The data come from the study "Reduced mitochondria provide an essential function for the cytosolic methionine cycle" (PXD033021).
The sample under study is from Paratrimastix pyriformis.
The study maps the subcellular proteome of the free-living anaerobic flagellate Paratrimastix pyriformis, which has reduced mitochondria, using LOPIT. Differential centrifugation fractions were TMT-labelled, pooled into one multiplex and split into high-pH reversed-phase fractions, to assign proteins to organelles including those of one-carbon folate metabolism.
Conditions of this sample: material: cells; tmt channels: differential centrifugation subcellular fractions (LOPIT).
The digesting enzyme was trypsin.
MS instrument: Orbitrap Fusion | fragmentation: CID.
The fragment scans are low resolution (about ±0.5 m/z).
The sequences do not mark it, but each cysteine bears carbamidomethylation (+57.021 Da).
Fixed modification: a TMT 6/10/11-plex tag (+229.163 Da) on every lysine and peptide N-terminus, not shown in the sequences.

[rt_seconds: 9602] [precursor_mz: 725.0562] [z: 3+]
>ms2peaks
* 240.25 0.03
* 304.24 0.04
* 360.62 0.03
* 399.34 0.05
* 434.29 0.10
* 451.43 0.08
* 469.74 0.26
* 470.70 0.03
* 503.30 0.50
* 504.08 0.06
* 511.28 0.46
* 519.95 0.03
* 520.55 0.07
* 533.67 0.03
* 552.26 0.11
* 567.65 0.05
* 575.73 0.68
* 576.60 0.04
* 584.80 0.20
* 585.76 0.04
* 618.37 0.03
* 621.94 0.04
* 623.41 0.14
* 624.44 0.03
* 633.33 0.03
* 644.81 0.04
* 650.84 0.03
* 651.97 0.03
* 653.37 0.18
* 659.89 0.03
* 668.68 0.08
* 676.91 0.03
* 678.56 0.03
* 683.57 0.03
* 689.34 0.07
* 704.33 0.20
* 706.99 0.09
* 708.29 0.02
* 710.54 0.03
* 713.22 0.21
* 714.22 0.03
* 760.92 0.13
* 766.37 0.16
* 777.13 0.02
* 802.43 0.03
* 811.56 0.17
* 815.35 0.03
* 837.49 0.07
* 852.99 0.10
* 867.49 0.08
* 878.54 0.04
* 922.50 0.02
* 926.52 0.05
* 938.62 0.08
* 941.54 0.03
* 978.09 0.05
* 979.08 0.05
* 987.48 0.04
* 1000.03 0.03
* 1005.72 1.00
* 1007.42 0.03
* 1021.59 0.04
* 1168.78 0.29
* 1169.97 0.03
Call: VFFPFATEPAAITTFER
Estimated confidence: secure, 99%
Calculated monoisotopic mass: 2172.1458 Da | Error: +0.4 ppm | Bond coverage: 11 of 16 | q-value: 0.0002
What each peak is:
y9: 1005.72
b8-18^2+: 575.73
y9^2+: 503.30
b8: 1168.78
b6^2+: 469.74
b11^2+: 704.33
b8^2+: 584.80
y5: 653.37
b13^2+: 811.56
y6: 766.37
b3: 623.41
b12^2+: 760.92
y4: 552.26
b14-18^2+: 852.99
y3-17 or b5^2+: 434.29
b6: 938.62
y3: 451.43
b5: 867.49
y7: 837.49
b7-18: 1021.59
y2: 304.24
b8 M+1: 1169.97
b16^2+: 1000.03
y11^2+: 618.37